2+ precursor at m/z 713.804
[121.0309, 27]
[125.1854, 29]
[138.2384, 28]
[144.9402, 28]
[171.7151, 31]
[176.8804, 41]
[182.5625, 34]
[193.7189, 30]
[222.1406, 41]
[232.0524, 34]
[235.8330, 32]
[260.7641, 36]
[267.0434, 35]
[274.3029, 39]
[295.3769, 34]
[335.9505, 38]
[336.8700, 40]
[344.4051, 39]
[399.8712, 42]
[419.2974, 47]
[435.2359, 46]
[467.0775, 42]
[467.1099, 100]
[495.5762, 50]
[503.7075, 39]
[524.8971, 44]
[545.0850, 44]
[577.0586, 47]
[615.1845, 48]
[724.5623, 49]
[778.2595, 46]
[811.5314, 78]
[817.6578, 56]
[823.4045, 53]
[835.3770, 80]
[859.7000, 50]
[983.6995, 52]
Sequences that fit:
1) DTIDM[+15.9949]TENGGETK | 0.60
Measured neutral mass: 1425.593 Da
Fragment ions: y8 835.3770

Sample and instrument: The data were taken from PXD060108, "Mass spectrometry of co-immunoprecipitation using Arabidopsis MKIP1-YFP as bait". The sample originates from Arabidopsis thaliana. Digestion enzyme: trypsin. The mass spectrometer was Q Exactive. The peak lists were processed by MaxQuant, which moves fragments of known charge to their 1+ m/z.